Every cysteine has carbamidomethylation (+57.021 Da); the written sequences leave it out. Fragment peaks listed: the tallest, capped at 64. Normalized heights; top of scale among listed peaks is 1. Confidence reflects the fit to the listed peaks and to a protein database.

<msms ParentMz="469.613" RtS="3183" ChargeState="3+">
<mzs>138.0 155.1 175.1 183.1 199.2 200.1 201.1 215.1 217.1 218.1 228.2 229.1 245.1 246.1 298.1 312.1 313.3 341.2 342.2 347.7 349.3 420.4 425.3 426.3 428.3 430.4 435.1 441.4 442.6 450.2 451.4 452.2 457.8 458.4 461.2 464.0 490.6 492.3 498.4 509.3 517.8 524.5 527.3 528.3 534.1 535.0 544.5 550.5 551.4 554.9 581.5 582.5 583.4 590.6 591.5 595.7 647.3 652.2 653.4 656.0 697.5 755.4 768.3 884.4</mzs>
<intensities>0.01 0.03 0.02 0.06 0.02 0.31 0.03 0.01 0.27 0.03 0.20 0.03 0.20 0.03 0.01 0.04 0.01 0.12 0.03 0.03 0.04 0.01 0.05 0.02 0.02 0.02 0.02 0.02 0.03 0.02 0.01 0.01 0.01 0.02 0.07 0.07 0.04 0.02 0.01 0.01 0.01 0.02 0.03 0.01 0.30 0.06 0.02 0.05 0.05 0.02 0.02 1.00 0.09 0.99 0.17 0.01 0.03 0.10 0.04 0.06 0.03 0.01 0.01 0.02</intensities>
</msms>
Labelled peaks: y1 (175.1), a2 (200.1), b2 (228.2), b3 (341.2), y5++ (347.7), y8++ (490.6), b5 (527.3), y9++ (534.1), y10++ (590.6)
Top candidate: NLLSVADHLLRR
Estimated confidence: 0.99
Other possibilities: -
Modified residues: none
Chemical formula: C61H107N21O17
Monoisotopic mass: 1405.8154 Da
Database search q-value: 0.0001
Precursor neutral mass: 1405.817 Da
Order not fixed by the main ion series: N1-L2, A6-D7, H8-R11

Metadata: The sample was sourced from Cutibacterium granulosum DSM 20700. Proteolytic enzyme: trypsin. For these measurements the instrument was Orbitrap Fusion Lumos and fragmentation was done by CID. Fragment tolerance: 0.5 m/z.